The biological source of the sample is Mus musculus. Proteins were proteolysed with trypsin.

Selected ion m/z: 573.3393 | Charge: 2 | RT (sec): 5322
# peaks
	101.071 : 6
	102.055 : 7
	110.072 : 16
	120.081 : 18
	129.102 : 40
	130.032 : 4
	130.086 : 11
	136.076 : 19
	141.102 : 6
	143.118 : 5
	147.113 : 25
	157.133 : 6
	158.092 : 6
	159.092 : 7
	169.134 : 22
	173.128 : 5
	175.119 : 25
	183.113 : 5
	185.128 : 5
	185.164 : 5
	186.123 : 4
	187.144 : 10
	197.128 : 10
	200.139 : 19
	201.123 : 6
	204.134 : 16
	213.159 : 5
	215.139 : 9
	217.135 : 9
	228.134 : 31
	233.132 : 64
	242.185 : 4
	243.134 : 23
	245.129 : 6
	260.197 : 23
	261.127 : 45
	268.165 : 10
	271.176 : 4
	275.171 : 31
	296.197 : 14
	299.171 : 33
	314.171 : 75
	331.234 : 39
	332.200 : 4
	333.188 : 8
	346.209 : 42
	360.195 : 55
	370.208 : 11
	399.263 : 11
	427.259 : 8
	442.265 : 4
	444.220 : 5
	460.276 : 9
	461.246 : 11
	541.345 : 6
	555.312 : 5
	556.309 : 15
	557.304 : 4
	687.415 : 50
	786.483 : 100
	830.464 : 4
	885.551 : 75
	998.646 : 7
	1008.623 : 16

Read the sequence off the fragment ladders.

The precursor m/z of 573.3393 at charge 2+ translates to a neutral mass of 1144.664 Da.

y ions read from the C-terminal end; the starting point is water plus a proton (19.018):
y1 175.119: +156.101 = R
y3 333.188: +158.069 = a gap that may be A + S, or G + T (this step gives no order)
y4 461.246: +128.058 = Q
y6 687.415: +226.169 = tentatively L/I + L/I
y7 786.483: +99.068 = V
y8 885.551: +99.068 = V
From the final y ion to the whole peptide (MH+): 260.12 = a gap that may be L/I + M(+15.99), or P + Y (this step gives no order)

b fragments, read from the N-terminus, starting with one proton (1.007):
b2 261.127: +260.120 = a gap that may be L/I + M(+15.99), or P + Y (this step gives no order)
b3 360.195: +99.068 = V

What the steps support is [gap 260.120]VV[gap 226.169]Q[gap 158.069]R; they leave the rest open.

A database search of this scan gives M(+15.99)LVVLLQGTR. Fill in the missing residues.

M(+15.99)L weighs 260.119, for the gap of 260.120.
LL weighs 226.168, for the gap of 226.169.
GT weighs 158.069, for the gap of 158.069.
Total: 1144.664 Da calculated, 1144.664 Da from the precursor.

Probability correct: 0.99
Peak annotations: 101.071 is Q immonium, 158.092 is y1-NH3+, 175.119 is y1+, 185.164 is internal-LV-CO, 197.128 is b2-CH4SO+, 213.159 is internal-LV, 233.132 is a2+, 261.127 is b2+, 296.197 is b3-CH4SO+, 299.171 is internal-LQG, 332.200 is a3+, 333.188 is y3+, 360.195 is b3+, 444.220 is y4-NH3+, 461.246 is y4+, 557.304 is y5-NH3+, 687.415 is y6+, 786.483 is y7+, 885.551 is y8+